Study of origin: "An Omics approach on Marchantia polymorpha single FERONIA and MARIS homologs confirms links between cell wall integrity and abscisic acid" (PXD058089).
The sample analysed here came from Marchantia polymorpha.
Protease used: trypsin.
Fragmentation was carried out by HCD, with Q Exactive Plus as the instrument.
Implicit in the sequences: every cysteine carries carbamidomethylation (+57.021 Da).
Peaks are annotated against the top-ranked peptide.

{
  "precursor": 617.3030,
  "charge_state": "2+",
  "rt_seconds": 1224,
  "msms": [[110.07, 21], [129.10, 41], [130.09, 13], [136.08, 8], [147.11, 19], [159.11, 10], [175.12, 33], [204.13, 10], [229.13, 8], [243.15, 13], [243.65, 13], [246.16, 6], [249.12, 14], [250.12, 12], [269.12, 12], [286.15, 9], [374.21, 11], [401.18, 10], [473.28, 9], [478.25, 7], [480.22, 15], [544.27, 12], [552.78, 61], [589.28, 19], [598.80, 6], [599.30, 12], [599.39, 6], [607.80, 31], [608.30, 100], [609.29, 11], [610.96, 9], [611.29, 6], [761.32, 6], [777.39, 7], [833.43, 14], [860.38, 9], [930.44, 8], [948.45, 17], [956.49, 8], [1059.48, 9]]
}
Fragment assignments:
| m/z | ion |
|---|---|
| 175.12 | y1 |
| 229.13 | y2-NH3 |
| 246.16 | y2 |
| 269.12 | b2-NH3 |
| 286.15 | b2 |
| 374.21 | y3 |
| 401.18 | b3 |
| 473.28 | y4 |
| 544.27 | y9-NH3^2+ |
| 552.78 | y9^2+ |
| 608.30 | precursor-H2O^2+ |
| 761.32 | b6 |
| 833.43 | y7 |
| 860.38 | b7 |
| 930.44 | y8-H2O |
| 948.45 | y8 |
| 1059.48 | b9 |
Proposed peptides: {"ERDSCIVQAR": "high, 99%"}
Modified residues: only the fixed ones
Formula: C48H84N18O18S
Theoretical neutral mass: 1232.5932 Da
Protein's organism: Marchantia polymorpha
Measured neutral mass: 1232.591 Da
Order not fixed by the main ion series: S4-I6